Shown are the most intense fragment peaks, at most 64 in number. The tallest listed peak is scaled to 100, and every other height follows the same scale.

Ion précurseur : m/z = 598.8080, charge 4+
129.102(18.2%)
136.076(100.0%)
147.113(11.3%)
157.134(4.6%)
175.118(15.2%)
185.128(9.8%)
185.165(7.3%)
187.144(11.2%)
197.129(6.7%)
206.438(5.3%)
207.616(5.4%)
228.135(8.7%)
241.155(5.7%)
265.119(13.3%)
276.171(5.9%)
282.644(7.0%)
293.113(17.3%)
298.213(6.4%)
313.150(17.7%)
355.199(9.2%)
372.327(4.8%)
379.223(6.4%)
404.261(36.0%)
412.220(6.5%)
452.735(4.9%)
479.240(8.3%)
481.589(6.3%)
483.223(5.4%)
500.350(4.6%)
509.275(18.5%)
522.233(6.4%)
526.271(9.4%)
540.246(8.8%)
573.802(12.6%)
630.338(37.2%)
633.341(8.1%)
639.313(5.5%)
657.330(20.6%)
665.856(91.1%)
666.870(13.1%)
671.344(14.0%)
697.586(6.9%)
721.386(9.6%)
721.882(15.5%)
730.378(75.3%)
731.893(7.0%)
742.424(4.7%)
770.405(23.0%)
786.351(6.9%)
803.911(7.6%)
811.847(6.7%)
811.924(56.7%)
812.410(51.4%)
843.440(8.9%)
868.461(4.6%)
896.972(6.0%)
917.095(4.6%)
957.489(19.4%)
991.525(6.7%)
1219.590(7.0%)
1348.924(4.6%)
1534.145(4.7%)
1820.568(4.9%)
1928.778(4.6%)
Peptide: VPSGASTGIYEALELRDNDKTR, probability 99%
Precursor error: -0.1 ppm
Intensity explained: 65%
Order not fixed by the main ion series: V1-P2, S3-A5, S6-T7, R16-D17, N18-D19
Ions assigned: 175.118 -> y1 +R, 276.171 -> y2 +T, 404.261 -> y3 +K, 633.341 -> y5 +ND, 452.735 -> y7 2+ +RD, 509.275 -> y8 2+ +L, 573.802 -> y9 2+ +E, 630.338 -> y10 2+ +L, 665.856 -> y11 2+ +A, 730.378 -> y12 2+ +E, 811.924 -> y13 2+ +Y, 868.461 -> y14 2+ +I, 896.972 -> y15 2+ +G, 197.129 -> b2 +VP, 412.220 -> b5 +SGA, 657.330 -> b8 +STG, 770.405 -> b9 +I, 721.386 -> y12-H2O 2+, 639.313 -> b8-H2O, 157.134 -> int. AL-CO, 185.128 -> int. AL, 265.119 -> int. YE-CO, 293.113 -> int. YE, 313.150 -> int. PSGA, 136.076 -> immonium Y, 721.882 -> y12-H2O 2+ isotope

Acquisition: Source species: Homo sapiens. Experimental condition: clinical group: histologically normal; time: fetal; material: gut; extract: basic reversed-phase peptide fractionation; method: basic reversed-phase fractionation, LTQ Orbitrap Elite; fraction: 10. Fragmentation technique: HCD.